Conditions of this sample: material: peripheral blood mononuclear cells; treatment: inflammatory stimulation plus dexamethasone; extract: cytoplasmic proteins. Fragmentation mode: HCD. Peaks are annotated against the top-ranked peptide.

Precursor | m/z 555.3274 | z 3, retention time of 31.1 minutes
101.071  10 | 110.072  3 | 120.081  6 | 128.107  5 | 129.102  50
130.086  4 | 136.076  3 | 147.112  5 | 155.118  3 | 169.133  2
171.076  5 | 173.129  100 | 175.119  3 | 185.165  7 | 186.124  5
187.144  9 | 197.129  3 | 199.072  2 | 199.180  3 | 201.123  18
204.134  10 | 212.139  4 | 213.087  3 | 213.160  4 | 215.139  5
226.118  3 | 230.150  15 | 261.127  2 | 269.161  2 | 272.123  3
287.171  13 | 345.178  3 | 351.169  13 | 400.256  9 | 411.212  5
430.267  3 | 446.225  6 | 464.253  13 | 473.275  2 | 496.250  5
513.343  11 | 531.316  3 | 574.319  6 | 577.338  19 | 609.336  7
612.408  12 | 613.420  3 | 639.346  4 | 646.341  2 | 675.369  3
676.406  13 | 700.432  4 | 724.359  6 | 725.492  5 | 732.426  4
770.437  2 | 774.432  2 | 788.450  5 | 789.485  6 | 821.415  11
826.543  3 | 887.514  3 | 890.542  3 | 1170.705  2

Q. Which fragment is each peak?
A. 147.112 [y1], 204.134 [y2], 351.169 [y3], 464.253 [y4], 577.338 [y5], 676.406 [y6], 789.485 [y7], 890.542 [y8], 732.426 [y13++], 201.123 [b2], 430.267 [b4], 531.316 [b5], 646.341 [b6], 774.432 [b7], 129.102 [y1-H2O], 130.086 [y1-NH3], 186.124 [y2-H2O], 287.171 [y3-CH4SO], 400.256 [y4-CH4SO], 513.343 [y5-CH4SO], 612.408 [y6-CH4SO], 725.492 [y7-CH4SO], 826.543 [y8-CH4SO], 1170.705 [y11-CH4SO], 700.432 [y13-CH4SO++], 173.129 [a2], 185.165 [internal LV-CO], 187.144 [internal TL-CO], 197.129 [internal TL-H2O], 212.139 [internal TK-H2O], 213.160 [internal LV], 215.139 [internal TL], 230.150 [internal TK], 261.127 [internal LM(+15.99)], 345.178 [internal KTD], 446.225 [internal TKTD], 473.275 [internal KTDK]

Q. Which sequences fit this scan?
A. TVTKTDKTLVLLM(+15.99)GK
Estimated probability: 0.99

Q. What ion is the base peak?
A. Ion a2 is the peak at m/z 173.129: the first 2 residues (TV), charge 1+, minus CO.

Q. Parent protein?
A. Profilin-1 (PFN1, P07737), residues 102 to 116.